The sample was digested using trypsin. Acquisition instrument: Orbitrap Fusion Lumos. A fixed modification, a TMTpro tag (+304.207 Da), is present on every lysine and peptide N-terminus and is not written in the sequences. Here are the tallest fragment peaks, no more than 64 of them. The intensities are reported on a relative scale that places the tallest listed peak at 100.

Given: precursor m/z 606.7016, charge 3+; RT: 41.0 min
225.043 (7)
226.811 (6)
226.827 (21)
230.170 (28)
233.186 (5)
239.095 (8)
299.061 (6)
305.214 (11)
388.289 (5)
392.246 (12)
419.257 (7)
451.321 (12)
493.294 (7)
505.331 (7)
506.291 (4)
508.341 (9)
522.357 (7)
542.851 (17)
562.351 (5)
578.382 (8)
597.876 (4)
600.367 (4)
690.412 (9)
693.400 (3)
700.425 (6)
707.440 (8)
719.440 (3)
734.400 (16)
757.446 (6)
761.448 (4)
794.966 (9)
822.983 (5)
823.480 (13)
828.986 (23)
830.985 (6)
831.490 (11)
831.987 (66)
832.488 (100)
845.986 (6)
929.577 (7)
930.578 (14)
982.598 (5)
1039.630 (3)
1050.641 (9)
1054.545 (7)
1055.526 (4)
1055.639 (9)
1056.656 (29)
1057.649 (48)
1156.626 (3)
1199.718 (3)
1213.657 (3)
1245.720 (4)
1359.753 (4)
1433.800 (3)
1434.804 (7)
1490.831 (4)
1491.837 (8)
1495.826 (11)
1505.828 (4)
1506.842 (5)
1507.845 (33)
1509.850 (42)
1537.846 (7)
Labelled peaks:
305.214: tag ion
419.257: b1
451.321: y1
506.291: b2
508.341: y2
542.851: y5^2
600.367: y6^2
700.425: y8^2
734.400: b4
1199.718: y6
Match: NSLDSGKGK 0.90
Mods: only the fixed ones
Elemental formula: C60[13C]21H139N15[15N]6O24
Precursor mass error: +0.1 ppm
Bond coverage: 6 of 8
Measured neutral mass: 1817.083 Da
Residues whose order the peaks leave open: S5-K7